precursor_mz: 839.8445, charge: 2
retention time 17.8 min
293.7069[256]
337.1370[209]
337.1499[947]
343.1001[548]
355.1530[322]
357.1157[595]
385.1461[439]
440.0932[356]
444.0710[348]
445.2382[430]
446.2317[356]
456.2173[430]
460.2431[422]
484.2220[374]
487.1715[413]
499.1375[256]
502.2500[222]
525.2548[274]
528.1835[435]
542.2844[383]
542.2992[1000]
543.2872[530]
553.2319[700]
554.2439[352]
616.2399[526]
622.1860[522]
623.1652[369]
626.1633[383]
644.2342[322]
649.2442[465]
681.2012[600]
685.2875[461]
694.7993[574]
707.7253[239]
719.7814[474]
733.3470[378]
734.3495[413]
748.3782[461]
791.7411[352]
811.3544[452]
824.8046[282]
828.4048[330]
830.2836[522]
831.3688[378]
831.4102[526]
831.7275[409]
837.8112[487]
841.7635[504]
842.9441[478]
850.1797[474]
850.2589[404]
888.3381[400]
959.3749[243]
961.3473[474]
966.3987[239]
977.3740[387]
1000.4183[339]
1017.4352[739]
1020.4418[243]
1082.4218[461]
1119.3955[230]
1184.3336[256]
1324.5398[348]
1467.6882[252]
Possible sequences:
1) EPQFC(+57.02)PM(+15.99)AC(+57.02)PPNSK, probability 0.90
PTMs: carbamidomethylation on C5, oxidation on M7 and carbamidomethylation on C9
Monoisotopic mass: 1677.6949 Da
Explained intensity: 25%
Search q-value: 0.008
Measured neutral mass: 1677.674 Da
Order not shown by the fragments: E1-Q3, F4-C5, P6-A8, P11-K14
Peak labels: 542.2992 (y5); 337.1499 (b3-H2O); 1017.4352 (y9); 685.2875 (y6-NH3); 445.2382 (y4); 888.3381 (b7-H2O); 977.3740 (b8); 484.2220 (b4-H2O); 1324.5398 (y11); 1000.4183 (y9-NH3); 355.1530 (b3); 644.2342 (b5-H2O); 525.2548 (y5-NH3); 959.3749 (b8-H2O); 1119.3955 (b9-H2O)

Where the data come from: Sample details: organism: Macaca fascicularis; material: sperm. Enzyme: trypsin. Mass spectrometer: timsTOF Pro.